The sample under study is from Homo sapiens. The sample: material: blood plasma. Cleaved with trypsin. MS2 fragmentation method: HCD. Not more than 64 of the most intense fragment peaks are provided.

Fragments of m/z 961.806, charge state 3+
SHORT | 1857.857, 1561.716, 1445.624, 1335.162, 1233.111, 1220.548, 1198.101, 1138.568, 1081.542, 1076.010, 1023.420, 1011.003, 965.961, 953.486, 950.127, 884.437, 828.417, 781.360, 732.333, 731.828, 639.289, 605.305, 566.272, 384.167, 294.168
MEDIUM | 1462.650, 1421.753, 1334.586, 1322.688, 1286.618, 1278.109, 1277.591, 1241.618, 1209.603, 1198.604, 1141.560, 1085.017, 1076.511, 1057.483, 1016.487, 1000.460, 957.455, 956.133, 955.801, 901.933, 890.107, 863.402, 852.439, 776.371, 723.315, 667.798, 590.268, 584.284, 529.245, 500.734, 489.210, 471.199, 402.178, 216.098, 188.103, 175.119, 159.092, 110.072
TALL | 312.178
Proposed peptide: NTWSILHTQGALVQGGYGHSSVYDHR, very strong, 99%
PTMs: none
Chemical formula: C127H187N39O39
Intensity explained: 95%
Source protein: Attractin (ATRN, O75882)
Position in protein: 485-510
Protein's organism: Homo sapiens
Order taken from the database: N1-T2, S21-V22, Y23-D24
Peak assignments: 312.178 (y2), 956.133 (p-NH3+++), 1085.017 (y20++), 159.092 (imm W), 1286.618 (b24++), 1141.560 (y21++), 1334.586 (y12), 863.402 (y7), 1016.487 (y19++), 175.119 (y1), 955.801 (p-H2O+++), 216.098 (b2), 584.284 (b5-H2O), 471.199 (b4-H2O), 1057.483 (y9), 1209.603 (b11), 1421.753 (b13), 489.210 (b4), 667.798 (y12++), 1462.650 (y13), 1241.618 (y23++), 776.371 (y6), 1076.511 (y20-NH3++), 188.103 (a2), 1322.688 (b12), 110.072 (imm H), 723.315 (y13-NH3++), 852.439 (b7), 1198.604 (y22++ iso1), 890.107 (y24+++), 1278.109 (b24-NH3++), 590.268 (y4), 1000.460 (y8), 957.455 (y18-NH3++), 402.178 (b3), 500.734 (y8++), 529.245 (y9++), 901.933 (y17++), 1076.010 (y20-H2O++), 953.486 (b8), 732.333 (y13++ iso1), 965.961 (y18++), 384.167 (b3-H2O), 1198.101 (y22++), 294.168 (y2-H2O), 1081.542 (b9), 639.289 (y11++), 1138.568 (b10), 781.360 (y14++), 605.305 (b11++), 1011.003 (b19++), 731.828 (y13++), 1445.624 (y13-NH3), 1233.111 (y23-NH3++), 1220.548 (y10), 1561.716 (y14)